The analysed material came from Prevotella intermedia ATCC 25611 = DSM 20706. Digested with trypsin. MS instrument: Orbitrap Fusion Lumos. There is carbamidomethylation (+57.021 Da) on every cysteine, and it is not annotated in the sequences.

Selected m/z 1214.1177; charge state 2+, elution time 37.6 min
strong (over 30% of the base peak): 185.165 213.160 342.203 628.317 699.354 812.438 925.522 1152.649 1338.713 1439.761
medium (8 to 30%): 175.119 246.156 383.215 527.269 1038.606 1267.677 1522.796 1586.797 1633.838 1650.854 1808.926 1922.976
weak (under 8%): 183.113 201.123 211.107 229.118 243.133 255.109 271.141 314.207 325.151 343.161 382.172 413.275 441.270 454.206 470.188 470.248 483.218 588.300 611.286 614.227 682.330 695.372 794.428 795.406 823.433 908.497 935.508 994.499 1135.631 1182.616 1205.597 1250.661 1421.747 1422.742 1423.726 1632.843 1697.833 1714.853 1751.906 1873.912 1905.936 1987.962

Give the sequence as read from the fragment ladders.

The precursor ion (m/z 1214.1177, charge 2+) has a neutral mass of 2426.221 Da.

y series (read from the C-terminus; start 19.018, water plus a proton):
y1 175.119: +156.101 = R
y2 246.156: +71.037 = A
y3 383.215: +137.059 = H
y4 470.248: +87.033 = S
y5 527.269: +57.021 = G
y6 628.317: +101.048 = T
y7 699.354: +71.037 = A
y8 812.438: +113.084 = L/I
y9 925.522: +113.084 = L/I
y10 1038.606: +113.084 = L/I
y11 1152.649: +114.043 = N
y12 1267.677: +115.028 = D
y13 1338.713: +71.036 = A
y14 1439.761: +101.048 = T
y15 1586.797: +147.036 = M(+15.99)
y16 1714.853: +128.056 = Q
Difference between MH+ and the last y ion: 712.38 = an open gap

b ions, from the N-terminus, starting at a proton (1.007):
b2 213.160: +212.153 = possibly L/I + V
b3 342.203: +129.043 = E
b4 441.270: +99.067 = V

The complement of y 1714.853 lies 272.11 from b 441.270: an open gap

Putting the steps together: <gap 212.153>EV<gap 272.11>QM[Oxidation]TADNLLLATGSHAR. This is not a full sequence. Read L as L or I.

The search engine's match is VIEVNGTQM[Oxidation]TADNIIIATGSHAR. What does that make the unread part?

- VI: calculated 212.152, observed 212.153
- NGT: calculated 272.112, observed 272.11
Its calculated mass is 2426.222 Da, and the precursor gives 2426.221.

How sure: near certain, 99%
Annotation:
y1: 175.119
y2: 246.156
y3: 383.215
y4: 470.248
y5: 527.269
y6: 628.317
y7: 699.354
y8: 812.438
y9: 925.522
y10: 1038.606
y11: 1152.649
y12: 1267.677
y13: 1338.713
y14: 1439.761
y15: 1586.797
y16: 1714.853
b2: 213.160
b3: 342.203
b4: 441.270
y6-NH3: 611.286
y7-NH3: 682.330
y8-H2O: 794.428
y8-NH3: 795.406
y9-NH3: 908.497
y11-NH3: 1135.631
y12-NH3: 1250.661
y14-H2O: 1421.747
y14-NH3: 1422.742
y15-CH4SO: 1522.796
y16-CH4SO: 1650.854
y16-NH3: 1697.833
y17-CH4SO: 1751.906
y18-CH4SO: 1808.926
y19-CH4SO: 1922.976
b7-H2O: 695.372
b8-H2O: 823.433
a2: 185.165
a3: 314.207
a4: 413.275
precursor-NH3 2+: 1205.597
int(EV-CO): 201.123
int(EV-H2O): 211.107
int(EV): 229.118
int(IE): 243.133
int(VNG): 271.141
int(EVN-H2O): 325.151
int(EVN): 343.161